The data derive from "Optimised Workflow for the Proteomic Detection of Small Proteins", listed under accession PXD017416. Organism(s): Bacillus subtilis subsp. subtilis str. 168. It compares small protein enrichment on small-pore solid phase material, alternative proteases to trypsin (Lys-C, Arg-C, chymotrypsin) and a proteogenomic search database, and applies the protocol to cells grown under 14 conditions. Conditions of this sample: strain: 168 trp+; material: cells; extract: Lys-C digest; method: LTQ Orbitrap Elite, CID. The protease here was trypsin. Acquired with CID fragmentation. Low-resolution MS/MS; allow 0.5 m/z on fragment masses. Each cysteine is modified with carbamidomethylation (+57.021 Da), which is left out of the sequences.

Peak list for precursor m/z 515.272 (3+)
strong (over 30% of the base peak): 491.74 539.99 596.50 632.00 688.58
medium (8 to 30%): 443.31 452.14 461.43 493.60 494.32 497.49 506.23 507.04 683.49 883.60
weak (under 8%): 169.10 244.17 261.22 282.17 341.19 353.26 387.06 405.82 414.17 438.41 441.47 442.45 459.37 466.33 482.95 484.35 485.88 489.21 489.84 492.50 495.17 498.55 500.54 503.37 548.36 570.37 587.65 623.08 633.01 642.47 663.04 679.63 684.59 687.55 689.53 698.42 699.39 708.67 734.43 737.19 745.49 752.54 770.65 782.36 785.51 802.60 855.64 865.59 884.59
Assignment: APIALTSRADSAENK
Est. probability: 0.99
Mods: none | Explained intensity: 59% | Bonds covered: 9 of 14 | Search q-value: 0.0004 | Source protein: Probable phosphate butyryltransferase (yqiS, P54530) | Position in protein: 269-283 | Organism: Bacillus subtilis | Precursor neutral mass: 1542.794 Da
Matched peaks: 261.22: y2+ | 461.43: y4+ | 548.36: y5+ | 734.43: y7+ | 539.99: y10++ | 596.50: y11++ | 632.00: y12++ | 688.58: y13++ | 491.74: y14+++ | 169.10: b2+ | 282.17: b3+ | 353.26: b4+ | 466.33: b5+ | 443.31: y4-H2O+